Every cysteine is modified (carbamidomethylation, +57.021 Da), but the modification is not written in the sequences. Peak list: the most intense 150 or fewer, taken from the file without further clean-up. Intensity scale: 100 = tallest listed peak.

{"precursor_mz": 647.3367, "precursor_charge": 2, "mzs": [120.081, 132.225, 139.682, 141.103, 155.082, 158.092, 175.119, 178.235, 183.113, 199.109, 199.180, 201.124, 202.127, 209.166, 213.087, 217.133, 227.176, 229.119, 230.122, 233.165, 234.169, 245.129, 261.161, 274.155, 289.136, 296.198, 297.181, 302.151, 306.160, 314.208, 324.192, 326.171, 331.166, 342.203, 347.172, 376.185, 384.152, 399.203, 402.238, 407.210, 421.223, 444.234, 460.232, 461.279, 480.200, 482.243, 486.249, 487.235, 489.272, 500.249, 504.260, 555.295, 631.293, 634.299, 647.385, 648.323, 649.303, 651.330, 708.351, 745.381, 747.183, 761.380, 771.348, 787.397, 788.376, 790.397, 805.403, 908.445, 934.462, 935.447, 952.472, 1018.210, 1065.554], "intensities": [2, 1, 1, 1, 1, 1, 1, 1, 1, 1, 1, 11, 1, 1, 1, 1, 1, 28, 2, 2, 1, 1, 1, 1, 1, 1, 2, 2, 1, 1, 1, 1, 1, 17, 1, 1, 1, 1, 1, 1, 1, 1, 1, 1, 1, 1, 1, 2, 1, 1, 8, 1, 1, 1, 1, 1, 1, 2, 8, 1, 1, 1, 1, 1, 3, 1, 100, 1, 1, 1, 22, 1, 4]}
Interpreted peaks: 120.081 Imm-F, 155.082 int PG, 158.092 y1-NH3, 175.119 y1, 199.109 int PT, 199.180 int LL-CO, 201.124 a2, 202.127 a2 M+1, 217.133 int FP-CO, 227.176 int LL, 229.119 b2, 230.122 b2 M+1, 233.165 int LF-CO, 234.169 int LF-CO M+1, 245.129 int FP, 261.161 int LF, 289.136 y2-NH3, 302.151 int FPG, 306.160 y2, 314.208 a3, 324.192 b3-H2O, 326.171 y5^2, 342.203 b3, 399.203 int PGFP, 407.210 y3, 461.279 a4, 486.249 y4-H2O, 487.235 y4-NH3, 489.272 b4, 500.249 int PGFPT, 504.260 y4, 631.293 int PGFPTM, 634.299 y5-NH3, 651.330 y5, 708.351 y6, 787.397 y7-H2O, 788.376 y7-NH3, 805.403 y7, 934.462 y8-H2O, 935.447 y8-NH3, 952.472 y8, 1065.554 y9
Call: DLLFPGFPTMR (confidence 99%)
PTMs: none
Elemental formula: C61H92N14O15S
Calculated mass: 1292.6587 Da
Mass error: +0.1 ppm
Matched intensity: 95%
Bonds covered: 9 of 10
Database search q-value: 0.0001
Source protein: 5'-3' exoribonuclease 1 (LOC113502334, A0A7E5WHN5)
Residues: 658-668
Organism: Trichoplusia ni
Neutral mass: 1292.659 Da
Residues the ladder does not order: D1-L2

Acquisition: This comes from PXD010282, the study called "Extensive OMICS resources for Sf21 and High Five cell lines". Species listed for the study: Spodoptera frugiperda and Trichoplusia ni. Sample details: strain: High Five; material: cells; extract: tryptic peptides, high pH reversed-phase prefractionated; method: MaxQuant Andromeda peak list, HCD FTMS. The digesting enzyme was trypsin. Note that fragments of known charge are reported as if singly charged.